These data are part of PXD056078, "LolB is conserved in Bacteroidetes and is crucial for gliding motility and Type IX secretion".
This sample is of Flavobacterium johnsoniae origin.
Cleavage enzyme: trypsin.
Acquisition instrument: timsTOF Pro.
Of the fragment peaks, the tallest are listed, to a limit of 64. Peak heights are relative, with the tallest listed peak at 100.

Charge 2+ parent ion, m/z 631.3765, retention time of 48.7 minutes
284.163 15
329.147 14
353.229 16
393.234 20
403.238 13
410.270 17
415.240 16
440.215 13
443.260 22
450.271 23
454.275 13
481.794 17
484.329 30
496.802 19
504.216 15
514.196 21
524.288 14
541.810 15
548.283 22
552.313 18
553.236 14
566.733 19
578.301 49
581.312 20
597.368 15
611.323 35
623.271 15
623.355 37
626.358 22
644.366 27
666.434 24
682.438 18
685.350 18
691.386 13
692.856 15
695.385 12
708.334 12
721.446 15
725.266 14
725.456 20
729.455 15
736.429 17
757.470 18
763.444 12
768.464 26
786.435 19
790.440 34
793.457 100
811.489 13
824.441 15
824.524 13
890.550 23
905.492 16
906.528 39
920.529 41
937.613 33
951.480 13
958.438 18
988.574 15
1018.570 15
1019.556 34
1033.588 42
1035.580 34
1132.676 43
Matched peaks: {"y_4": 552.313, "y_5 +A": 623.355, "y_6 +I": 736.429, "y_7 +G": 793.457, "y_8 +I": 906.528, "y_9 +E": 1035.580, "b_8": 811.489, "y_9-NH3": 1018.570}
Best match: LLEIGIATLYR [99%]
Modified residues: none
Chemical formula: C59H100N14O16
Share of listed intensity explained: 19%
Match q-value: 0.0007
Order taken from the database: L9-R11